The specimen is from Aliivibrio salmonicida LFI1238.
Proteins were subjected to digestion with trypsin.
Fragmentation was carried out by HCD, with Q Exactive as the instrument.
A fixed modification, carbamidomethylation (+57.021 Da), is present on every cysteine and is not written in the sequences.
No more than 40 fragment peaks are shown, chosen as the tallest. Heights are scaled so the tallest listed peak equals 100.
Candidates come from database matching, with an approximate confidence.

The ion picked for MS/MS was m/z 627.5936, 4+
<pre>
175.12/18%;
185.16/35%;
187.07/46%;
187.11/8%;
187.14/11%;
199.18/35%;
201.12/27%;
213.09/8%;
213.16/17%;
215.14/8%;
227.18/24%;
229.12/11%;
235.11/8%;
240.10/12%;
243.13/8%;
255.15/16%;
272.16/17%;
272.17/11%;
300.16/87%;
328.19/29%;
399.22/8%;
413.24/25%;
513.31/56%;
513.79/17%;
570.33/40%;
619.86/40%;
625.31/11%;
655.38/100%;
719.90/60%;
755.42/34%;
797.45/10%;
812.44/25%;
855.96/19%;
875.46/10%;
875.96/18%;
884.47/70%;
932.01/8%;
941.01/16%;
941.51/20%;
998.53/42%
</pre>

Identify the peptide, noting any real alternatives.
DAIIVDLGSNAEAVILREDQLPR
Confidence: 99%
Other candidates: none close

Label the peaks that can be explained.
y1 at 175.12, internal IV-CO at 185.16, b2 at 187.07, internal II-CO at 199.18, internal DL-CO at 201.12, internal IV at 213.16, internal II at 227.18, internal DL at 229.12, y2-NH3 at 255.15, a3 at 272.16, y2 at 272.17, b3 at 300.16, internal IVD at 328.19, b4 at 413.24, y4 at 513.31, y8^2 at 513.79, y9^2 at 570.33, y10^2 at 619.86, y11^2 at 655.38, y12^2 at 719.90, y13^2 at 755.42, y14^2 at 812.44, y15^2 at 855.96, y16-H2O^2 at 875.46, y16-NH3^2 at 875.96, b9 at 884.47, y17^2 at 941.01, y17^2+i at 941.51

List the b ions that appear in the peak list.
b2, b3, b4 and b9.